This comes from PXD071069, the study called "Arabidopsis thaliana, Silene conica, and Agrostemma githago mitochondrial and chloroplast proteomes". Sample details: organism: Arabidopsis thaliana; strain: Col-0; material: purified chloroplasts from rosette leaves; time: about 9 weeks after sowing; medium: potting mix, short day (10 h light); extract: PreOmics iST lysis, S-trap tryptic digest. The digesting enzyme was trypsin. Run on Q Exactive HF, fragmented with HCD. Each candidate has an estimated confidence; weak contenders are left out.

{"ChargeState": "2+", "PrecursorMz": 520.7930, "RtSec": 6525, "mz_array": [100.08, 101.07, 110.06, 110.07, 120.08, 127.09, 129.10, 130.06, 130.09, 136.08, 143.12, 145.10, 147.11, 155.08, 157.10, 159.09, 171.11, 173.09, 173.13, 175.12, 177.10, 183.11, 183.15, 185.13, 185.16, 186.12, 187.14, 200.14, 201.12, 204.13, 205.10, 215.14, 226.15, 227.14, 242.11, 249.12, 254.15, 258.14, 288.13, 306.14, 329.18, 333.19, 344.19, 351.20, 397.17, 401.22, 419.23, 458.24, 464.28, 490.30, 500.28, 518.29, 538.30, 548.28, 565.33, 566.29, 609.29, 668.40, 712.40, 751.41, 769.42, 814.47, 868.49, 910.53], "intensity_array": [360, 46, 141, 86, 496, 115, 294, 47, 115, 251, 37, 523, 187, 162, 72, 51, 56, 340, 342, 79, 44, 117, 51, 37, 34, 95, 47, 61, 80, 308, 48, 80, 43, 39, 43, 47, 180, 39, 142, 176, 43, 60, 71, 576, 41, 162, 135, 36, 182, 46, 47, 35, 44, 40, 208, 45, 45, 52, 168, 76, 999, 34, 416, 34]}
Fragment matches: 769.42 (y7), 351.20 (y3), 145.10 (a2), 120.08 (immonium F), 868.49 (y8), 173.13 (int. TV-CO), 173.09 (b2), 204.13 (y2), 129.10 (y1-H2O), 565.33 (y5), 147.11 (y1), 464.28 (y4), 254.15 (b3-H2O), 306.14 (int. GFT), 712.40 (y6), 155.08 (b2-H2O), 288.13 (int. GFT-H2O), 419.23 (int. GFTL), 183.11 (int. TV-H2O), 130.09 (y1-NH3), 186.12 (y2-H2O), 201.12 (int. TV), 215.14 (int. TL), 751.41 (y7-H2O), 157.10 (int. VG), 333.19 (y3-H2O), 205.10 (int. GF), 187.14 (int. TL-CO), 249.12 (int. FT), 177.10 (int. GF-CO), 329.18 (b4), 258.14 (int. TVG), 458.24 (b5-H2O)
Candidate peptides:
1. ATVGFTLFGK | 0.99
Mods: none
Elemental formula: C50H77N11O13
Theoretical neutral mass: 1039.5702 Da
Error: +1.2 ppm
Cleavages seen: 8 of 9
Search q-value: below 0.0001
Order taken from the database: A1-T2